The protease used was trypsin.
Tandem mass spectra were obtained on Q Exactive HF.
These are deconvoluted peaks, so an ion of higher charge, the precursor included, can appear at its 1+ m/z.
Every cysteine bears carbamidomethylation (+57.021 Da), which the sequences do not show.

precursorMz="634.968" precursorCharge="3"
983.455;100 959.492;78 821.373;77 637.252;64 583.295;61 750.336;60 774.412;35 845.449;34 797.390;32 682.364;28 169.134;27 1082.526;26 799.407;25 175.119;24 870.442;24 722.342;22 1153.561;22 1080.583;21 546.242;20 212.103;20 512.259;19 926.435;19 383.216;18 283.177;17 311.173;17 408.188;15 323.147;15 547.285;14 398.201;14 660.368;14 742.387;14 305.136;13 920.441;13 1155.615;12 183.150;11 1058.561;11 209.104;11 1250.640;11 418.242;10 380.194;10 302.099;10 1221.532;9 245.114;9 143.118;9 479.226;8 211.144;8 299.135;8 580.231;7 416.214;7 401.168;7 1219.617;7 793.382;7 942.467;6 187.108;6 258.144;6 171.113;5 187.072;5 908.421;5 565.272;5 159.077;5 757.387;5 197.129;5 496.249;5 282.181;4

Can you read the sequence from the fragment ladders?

Precursor m/z = 634.968, charge = 3+, neutral mass = 1901.882 Da.

Beginning at water plus a proton (19.018), read the y ions from the C-terminus:
y1 175.119: +156.101 = R
y3 383.216: +208.097 = a gap, perhaps A + H
y4 512.259: +129.043 = E
y5 583.295: +71.036 = A
y6 682.364: +99.069 = V
y7 797.390: +115.026 = D
y8 926.435: +129.045 = E
y9 983.455: +57.020 = G
y10 1082.526: +99.071 = V
y11 1153.561: +71.035 = A
The last y ion falls 749.33 short of MH+, which corresponds to an unresolved gap

The b ions, taken from the N-terminus, build up from a proton (1.007):
b2 209.104: +208.097 = a gap, perhaps A + H
b3 323.147: +114.043 = N
b5 580.231: +257.084 = a gap, perhaps C(+57.02) + P, or E + Q
b6 637.252: +57.021 = G
b7 750.336: +113.084 = L/I
b8 821.373: +71.037 = A
b9 920.441: +99.068 = V
b? 1221.532: +301.091 = a gap, perhaps D + W

That gives [gap 208.097]N[gap 257.084]GLAVGEDVAE[gap 208.097]R; these steps do not settle the rest. L stands for leucine or isoleucine, which have the same mass.

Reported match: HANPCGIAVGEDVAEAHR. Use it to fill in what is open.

HA accounts for the 208.097 gap (calc. 208.096).
PC(+57.02) accounts for the 257.084 gap (calc. 257.083).
AH accounts for the 208.097 gap (calc. 208.096).
Its calculated mass is 1901.880 Da, and the precursor gives 1901.882.

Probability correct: 99%
Annotation:
mz,ion
983.455,y9
821.373,b8
637.252,b6
583.295,y5
750.336,b7
797.390,y7
682.364,y6
1082.526,y10
175.119,y1
722.342,a7
1153.561,y11
212.103,int(NP)
512.259,y4
926.435,y8
383.216,y3
323.147,b3
305.136,b3-H2O
920.441,b9
209.104,b2
302.099,int(GED)
1221.532,b12
143.118,int(GI-CO)
580.231,b5
401.168,int(VGED)
793.382,a8
171.113,int(GI)
187.072,int(GE)
908.421,y8-H2O
159.077,int(GE-CO)